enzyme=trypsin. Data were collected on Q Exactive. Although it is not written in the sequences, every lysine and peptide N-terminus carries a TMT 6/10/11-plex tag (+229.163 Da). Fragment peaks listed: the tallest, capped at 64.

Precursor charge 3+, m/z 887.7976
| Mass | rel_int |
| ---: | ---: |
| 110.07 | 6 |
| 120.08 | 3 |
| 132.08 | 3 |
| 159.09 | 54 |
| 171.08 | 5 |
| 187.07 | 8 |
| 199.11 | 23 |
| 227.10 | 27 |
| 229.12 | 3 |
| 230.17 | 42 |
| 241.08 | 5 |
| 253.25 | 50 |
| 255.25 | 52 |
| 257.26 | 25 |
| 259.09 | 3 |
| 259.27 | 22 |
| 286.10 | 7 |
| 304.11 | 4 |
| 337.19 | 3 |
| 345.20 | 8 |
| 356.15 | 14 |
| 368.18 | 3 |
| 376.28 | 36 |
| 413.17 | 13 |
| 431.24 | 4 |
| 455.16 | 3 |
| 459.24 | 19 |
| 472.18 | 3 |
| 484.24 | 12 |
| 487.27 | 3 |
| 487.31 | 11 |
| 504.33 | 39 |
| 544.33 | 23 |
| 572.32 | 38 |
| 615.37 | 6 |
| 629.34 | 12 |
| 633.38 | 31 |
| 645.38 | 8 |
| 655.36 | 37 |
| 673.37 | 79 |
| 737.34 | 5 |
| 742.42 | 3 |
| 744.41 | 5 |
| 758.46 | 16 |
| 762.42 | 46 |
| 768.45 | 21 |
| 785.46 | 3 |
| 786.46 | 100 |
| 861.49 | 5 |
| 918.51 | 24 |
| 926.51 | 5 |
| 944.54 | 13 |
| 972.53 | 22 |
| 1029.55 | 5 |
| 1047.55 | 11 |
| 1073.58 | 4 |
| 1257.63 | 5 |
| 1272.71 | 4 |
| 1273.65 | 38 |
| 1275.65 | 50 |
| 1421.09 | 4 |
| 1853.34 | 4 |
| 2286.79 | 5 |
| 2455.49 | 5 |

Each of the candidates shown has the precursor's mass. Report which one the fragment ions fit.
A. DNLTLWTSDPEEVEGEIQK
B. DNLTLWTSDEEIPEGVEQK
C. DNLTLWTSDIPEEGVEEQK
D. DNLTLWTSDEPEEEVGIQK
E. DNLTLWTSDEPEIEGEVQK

The answer is C.

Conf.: very high
Ions assigned: y1 = 376.28 | y2 = 504.33 | y3 = 633.38 | y4 = 762.42 | y5 = 861.49 | y5^2 = 431.24 | y6 = 918.51 | y7 = 1047.55 | y9 = 1273.65 | b1 = 345.20 | b2 = 459.24 | b3 = 572.32 | b4 = 673.37 | b5 = 786.46 | b6 = 972.53 | b7 = 1073.58 | b9 = 1275.65 | y2-NH3 = 487.31 | y3-H2O = 615.37 | y4-H2O = 744.41 | y7-H2O = 1029.55 | b4-H2O = 655.36 | b5-H2O = 768.45 | b9-H2O = 1257.63 | a3 = 544.33 | a4 = 645.38 | a5 = 758.46 | a6 = 944.54 | int EG = 187.07 | int PE-CO = 199.11 | int PE = 227.10 | int DI = 229.12 | int EE-H2O = 241.08 | int EE = 259.09 | int TSD-H2O = 286.10 | int TSD = 304.11 | int PEE = 356.15 | int PEEG = 413.17 | imm. W = 159.09 | cleaved tag = 230.17